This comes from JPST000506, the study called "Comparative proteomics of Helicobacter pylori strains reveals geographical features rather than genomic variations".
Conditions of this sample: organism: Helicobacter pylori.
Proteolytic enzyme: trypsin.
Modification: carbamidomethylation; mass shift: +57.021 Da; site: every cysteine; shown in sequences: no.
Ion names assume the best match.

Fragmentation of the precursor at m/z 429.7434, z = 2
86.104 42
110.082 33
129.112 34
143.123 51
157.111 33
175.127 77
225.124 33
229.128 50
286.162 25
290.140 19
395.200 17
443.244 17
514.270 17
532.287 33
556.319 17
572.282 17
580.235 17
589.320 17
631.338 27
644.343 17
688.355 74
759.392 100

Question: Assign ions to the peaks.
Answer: 290.14 y2, 631.34 y5, 688.36 y6, 759.39 y7, 514.27 y4-H2O, 129.11 immonium R

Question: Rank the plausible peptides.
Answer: VAGVELDR 99%

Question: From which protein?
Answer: Large ribosomal subunit protein bL20 (rplT, A0A0L0Q7E5, Helicobacter pylori), residues 84 to 91.

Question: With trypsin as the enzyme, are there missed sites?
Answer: Zero missed sites.

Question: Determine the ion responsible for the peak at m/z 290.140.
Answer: m/z 290.140 is assigned as y2, that is, the last 2 residues (DR), charge 1+.